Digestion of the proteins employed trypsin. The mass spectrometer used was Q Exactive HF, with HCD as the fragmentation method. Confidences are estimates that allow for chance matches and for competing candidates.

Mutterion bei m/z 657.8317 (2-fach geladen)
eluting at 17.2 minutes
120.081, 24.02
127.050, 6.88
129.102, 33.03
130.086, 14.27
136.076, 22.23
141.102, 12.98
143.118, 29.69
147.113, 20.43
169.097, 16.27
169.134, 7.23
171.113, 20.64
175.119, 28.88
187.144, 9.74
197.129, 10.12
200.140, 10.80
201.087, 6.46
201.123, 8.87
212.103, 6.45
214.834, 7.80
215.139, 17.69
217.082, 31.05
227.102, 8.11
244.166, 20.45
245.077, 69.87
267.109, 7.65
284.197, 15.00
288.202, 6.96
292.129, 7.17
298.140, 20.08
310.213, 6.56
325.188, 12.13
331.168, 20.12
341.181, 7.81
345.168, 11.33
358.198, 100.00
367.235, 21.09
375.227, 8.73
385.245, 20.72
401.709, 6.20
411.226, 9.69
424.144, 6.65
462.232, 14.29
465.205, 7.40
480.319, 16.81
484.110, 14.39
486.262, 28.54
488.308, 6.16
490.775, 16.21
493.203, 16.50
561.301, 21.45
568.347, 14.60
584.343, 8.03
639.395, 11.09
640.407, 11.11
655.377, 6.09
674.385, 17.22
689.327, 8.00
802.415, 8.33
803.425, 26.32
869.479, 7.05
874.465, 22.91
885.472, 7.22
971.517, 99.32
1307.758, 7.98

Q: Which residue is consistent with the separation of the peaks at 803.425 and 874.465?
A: With a residue mass of 71.037, alanine (A) matches the gap of 71.040.

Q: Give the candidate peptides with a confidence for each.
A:
#1 DEVPAEIVASER, very high

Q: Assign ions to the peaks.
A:
y(1)	175.119
a(2)	217.082
b(2)	245.077
IVA internal	284.197
PAE internal	298.140
PAEI internal	411.226
y(4)	462.232
y(9)++	486.262
y(5)	561.301
y(6)	674.385
y(7)	803.425
y(8)	874.465
y(9)	971.517